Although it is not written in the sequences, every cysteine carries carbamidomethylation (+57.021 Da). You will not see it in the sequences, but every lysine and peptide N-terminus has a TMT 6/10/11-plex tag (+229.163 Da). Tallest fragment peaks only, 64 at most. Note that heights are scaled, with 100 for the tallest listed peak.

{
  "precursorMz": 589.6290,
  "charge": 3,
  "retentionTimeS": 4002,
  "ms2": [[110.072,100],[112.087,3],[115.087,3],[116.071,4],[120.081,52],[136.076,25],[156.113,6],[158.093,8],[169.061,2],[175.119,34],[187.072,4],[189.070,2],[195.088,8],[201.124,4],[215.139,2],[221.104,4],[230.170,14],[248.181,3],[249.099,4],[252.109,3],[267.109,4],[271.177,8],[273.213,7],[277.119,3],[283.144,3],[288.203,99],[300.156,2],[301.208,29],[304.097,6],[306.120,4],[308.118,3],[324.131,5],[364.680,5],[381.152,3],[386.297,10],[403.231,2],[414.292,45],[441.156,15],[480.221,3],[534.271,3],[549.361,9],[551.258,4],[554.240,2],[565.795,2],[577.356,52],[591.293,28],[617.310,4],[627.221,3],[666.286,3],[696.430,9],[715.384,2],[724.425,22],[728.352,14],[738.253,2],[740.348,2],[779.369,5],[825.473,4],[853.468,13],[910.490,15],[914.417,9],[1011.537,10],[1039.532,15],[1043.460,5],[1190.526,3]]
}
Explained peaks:
175.12 y1 +R
288.20 y2 +I
403.23 y3 +D
534.27 y4 +M
591.29 y5 +G
728.35 y6 +H
364.68 y6^2
914.42 y8 +GE
1043.46 y9 +E
1190.53 y10 +F
301.21 b1 +A
414.29 b2 +I
577.36 b3 +Y
724.43 b4 +F
853.47 b5 +E
910.49 b6 +G
1039.53 b7 +E
617.31 b9^2 +HG
740.35 b11^2 +MD
158.09 y1-NH3
271.18 y2-NH3
273.21 a1
386.30 a2
549.36 a3
696.43 a4
825.47 a5
1011.54 a7
169.06 int. EG-H2O
187.07 int. EG
189.07 int. GM
195.09 int. HG
249.10 int. EH-H2O
267.11 int. EH
277.12 int. FE
304.10 int. GMD
306.12 int. GEH-H2O
324.13 int. GEH
381.15 int. GEHG
441.16 int. HGMD
110.07 Imm-H
112.09 Imm-R-NH3
120.08 Imm-F
136.08 Imm-Y
230.17 tag ion
What it could be: {"AIYFEGEHGMDIR": 0.99}
Modified residues: only the fixed ones
Molecular formula: C76[13C]4H120N19[15N]O23S
Calculated monoisotopic mass: 1765.8660 Da
Precursor mass error: -0.5 ppm
Explained intensity: 92%
Cleavages seen: 12 of 12
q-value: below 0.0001
Source protein: Elongation factor G, mitochondrial (mEFG1, Q9VM33)
Location: 218-230
Neutral mass: 1765.865 Da
Residues the ladder does not order: none

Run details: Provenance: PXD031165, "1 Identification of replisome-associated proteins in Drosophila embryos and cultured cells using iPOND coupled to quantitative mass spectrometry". In terms of species, the sample is from Drosophila melanogaster. The sample: extract: iPOND streptavidin pull-down of EdU-labelled nascent chromatin; multiplexed conditions: EdU pulse and thymidine chase replicates. Digest: trypsin. How were the ions fragmented? By HCD.